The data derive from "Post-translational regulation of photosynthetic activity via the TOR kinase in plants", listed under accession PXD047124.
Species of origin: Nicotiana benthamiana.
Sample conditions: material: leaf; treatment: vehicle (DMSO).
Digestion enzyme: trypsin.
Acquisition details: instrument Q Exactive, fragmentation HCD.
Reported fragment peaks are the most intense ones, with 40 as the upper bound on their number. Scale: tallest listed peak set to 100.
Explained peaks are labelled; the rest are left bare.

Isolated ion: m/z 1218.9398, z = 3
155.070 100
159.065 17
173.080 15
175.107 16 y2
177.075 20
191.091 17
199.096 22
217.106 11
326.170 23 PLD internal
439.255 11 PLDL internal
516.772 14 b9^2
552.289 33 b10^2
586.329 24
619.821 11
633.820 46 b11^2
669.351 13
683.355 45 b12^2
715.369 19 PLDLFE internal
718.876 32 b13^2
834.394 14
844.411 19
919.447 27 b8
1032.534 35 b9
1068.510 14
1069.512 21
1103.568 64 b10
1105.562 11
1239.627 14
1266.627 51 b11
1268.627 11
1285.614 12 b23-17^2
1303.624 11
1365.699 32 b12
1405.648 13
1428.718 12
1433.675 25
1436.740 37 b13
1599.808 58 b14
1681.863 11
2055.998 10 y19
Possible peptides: {"VVGEKDQYIAYVAYPLDLFEEGSVTNMFTSIVG": "high, 90%"}
Modified residues: none
Calculated monoisotopic mass: 3653.7851 Da
Explained intensity: 57%
Observed mass: 3653.798 Da